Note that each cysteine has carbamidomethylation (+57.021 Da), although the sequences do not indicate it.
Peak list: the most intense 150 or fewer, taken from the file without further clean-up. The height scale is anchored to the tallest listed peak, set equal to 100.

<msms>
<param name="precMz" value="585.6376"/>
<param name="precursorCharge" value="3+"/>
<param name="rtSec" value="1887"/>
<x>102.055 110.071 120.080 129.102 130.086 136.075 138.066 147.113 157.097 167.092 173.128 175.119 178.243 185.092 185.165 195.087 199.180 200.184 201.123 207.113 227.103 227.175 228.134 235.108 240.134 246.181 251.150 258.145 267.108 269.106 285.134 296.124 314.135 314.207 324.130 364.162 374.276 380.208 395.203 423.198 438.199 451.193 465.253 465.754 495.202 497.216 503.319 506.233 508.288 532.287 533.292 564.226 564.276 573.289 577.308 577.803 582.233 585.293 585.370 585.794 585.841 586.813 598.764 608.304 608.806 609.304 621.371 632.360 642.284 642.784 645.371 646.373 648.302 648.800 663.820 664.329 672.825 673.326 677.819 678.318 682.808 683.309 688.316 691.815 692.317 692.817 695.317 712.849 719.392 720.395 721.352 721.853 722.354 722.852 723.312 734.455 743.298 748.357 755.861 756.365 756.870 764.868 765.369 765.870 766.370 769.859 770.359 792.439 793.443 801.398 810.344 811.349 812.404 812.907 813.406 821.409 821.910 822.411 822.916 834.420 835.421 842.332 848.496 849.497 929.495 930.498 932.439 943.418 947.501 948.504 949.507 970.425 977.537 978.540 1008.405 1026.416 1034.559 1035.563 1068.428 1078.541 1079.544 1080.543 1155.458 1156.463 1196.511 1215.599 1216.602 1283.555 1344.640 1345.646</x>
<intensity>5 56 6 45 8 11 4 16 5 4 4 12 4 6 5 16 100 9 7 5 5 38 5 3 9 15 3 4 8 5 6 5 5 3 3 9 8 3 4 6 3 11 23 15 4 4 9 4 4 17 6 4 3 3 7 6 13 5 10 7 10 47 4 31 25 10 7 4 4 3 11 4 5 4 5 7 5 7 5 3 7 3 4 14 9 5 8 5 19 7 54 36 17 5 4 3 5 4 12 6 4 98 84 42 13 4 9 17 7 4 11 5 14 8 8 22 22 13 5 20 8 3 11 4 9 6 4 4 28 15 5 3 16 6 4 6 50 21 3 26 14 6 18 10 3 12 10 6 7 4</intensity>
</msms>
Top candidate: ILSPEHMLDSEEKVK (confidence 99%)
Mods: none
Bond coverage: 14 of 14
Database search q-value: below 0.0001
Neutral mass: 1753.891 Da
Order not fixed by the main ion series: none
Peaks accounted for: 199.18 [a2], 764.87 [y13²⁺], 765.37 [y13²⁺ M+1], 110.07 [immonium H], 721.35 [y12²⁺], 129.10 [y1-H2O], 765.87 [y13²⁺ M+2], 227.18 [b2], 721.85 [y12²⁺ M+1], 608.30 [y10²⁺], 947.50 [y8], 1078.54 [y9], 608.81 [y10²⁺ M+1], 465.25 [y8-H2O²⁺], 821.91 [y14²⁺ M+1], 821.41 [y14²⁺], 834.42 [y7], 719.39 [y6], 722.35 [y12²⁺ M+2], 147.11 [y1], 465.75 [y8-H2O²⁺ M+1], 246.18 [y2], 948.50 [y8 M+1], 1079.54 [y9 M+1], 812.40 [y14-H2O²⁺], 822.41 [y14²⁺ M+2], 766.37 [y13²⁺ M+3], 755.86 [y13-H2O²⁺], 1215.60 [y10], 451.19 [int SPEH], 609.30 [y10²⁺ M+2], 1216.60 [y10 M+1], 240.13 [int EK-H2O], 200.18 [a2 M+1], 503.32 [y4], 929.50 [y8-H2O], 364.16 [int PEH], 267.11 [int EH], 813.41 [y14-H2O²⁺ M+2], 812.91 [y14-H2O²⁺ M+1], 835.42 [y7 M+1], 374.28 [y3], 130.09 [y1-NH3], 673.33 [y11²⁺ M+1], 201.12 [int LS], 720.40 [y6 M+1], 1344.64 [y11], 756.37 [y13-H2O²⁺ M+1], 185.09 [int SP], 930.50 [y8-H2O M+1], 1080.54 [y9 M+2], 663.82 [y11-H2O²⁺], 157.10 [int SP-CO], 296.12 [int SPE-H2O], 822.92 [y14²⁺ M+3], 102.06 [immonium E], 314.14 [int SPE], 722.85 [y12²⁺ M+3], 949.51 [y8 M+2], 269.11 [int HM], 672.83 [y11²⁺], 227.10 [int PE], 497.22 [int HMLD], 1345.65 [y11 M+1], 258.15 [int EK], 495.20 [int PEHM], 173.13 [int LS-CO], 723.31 [int PEHMLD], 756.87 [y13-H2O²⁺ M+2], 632.36 [y5], 314.21 [b3]

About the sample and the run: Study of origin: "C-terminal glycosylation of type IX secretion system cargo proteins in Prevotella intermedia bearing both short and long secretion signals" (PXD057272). Source species: Prevotella intermedia ATCC 25611 = DSM 20706. Recorded for this sample: strain: ATCC 25611; medium: brain-heart infusion and tryptic soy broth with hemin, vitamin K and cysteine; time: 24 h growth. The peptides come from proteins digested with trypsin. Spectra were acquired on Orbitrap Fusion Lumos.